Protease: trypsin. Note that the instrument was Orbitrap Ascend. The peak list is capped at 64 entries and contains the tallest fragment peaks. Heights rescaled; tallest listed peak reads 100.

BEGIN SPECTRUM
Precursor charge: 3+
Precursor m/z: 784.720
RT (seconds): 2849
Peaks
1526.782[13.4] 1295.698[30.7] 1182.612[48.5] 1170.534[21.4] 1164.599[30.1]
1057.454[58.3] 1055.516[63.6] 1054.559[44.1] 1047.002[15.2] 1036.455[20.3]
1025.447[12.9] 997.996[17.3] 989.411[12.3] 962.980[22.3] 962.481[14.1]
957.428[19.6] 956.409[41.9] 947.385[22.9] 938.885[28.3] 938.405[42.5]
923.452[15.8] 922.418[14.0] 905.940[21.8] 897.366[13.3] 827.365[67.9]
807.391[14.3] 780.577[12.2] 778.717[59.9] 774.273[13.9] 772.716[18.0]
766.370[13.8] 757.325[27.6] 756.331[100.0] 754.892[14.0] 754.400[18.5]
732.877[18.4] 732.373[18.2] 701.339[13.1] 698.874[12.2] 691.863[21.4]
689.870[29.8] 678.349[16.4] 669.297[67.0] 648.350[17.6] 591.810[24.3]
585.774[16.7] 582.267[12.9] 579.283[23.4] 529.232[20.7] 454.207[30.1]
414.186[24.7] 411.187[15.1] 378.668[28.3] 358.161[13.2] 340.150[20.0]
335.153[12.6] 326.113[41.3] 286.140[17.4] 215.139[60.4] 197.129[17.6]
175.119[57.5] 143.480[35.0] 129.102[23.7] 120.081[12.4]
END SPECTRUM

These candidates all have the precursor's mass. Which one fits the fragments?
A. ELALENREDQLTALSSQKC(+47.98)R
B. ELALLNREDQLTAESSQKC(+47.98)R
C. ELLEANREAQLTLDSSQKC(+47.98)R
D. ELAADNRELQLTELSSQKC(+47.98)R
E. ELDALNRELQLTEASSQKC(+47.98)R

Pick E, ELDALNRELQLTEASSQKC(+47.98)R. b and y ion matches: 9 for A, 20 for B, 9 for C, 9 for D and 26 for E.

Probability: 0.90
Assignments: 756.33 y6+, 827.37 y7+, 669.30 y5+, 1055.52 y18++, 215.14 a2+, 778.72 parent-H2O+++, 1057.45 y9+, 175.12 y1+, 1182.61 b10+, 1054.56 b9+, 938.41 y8-H2O+, 956.41 y8+, 326.11 y2+, 1295.70 b11+, 1164.60 b10-H2O+, 454.21 y3+, 689.87 b12-H2O++, 378.67 y6++, 414.19 y7++, 591.81 b10++, 962.98 y16++ iso1, 905.94 y15++, 1170.53 y10+, 529.23 y9++, 340.15 b3-H2O+, 754.40 b13-H2O++, 648.35 b11++, 998.00 y17++, 585.77 y10++, 923.45 b8-H2O+, 1047.00 y18-NH3++, 411.19 b4-H2O+, 962.48 y16++, 754.89 b13-NH3++, 358.16 b3+, 582.27 y4+, 335.15 y5++, 698.87 b12++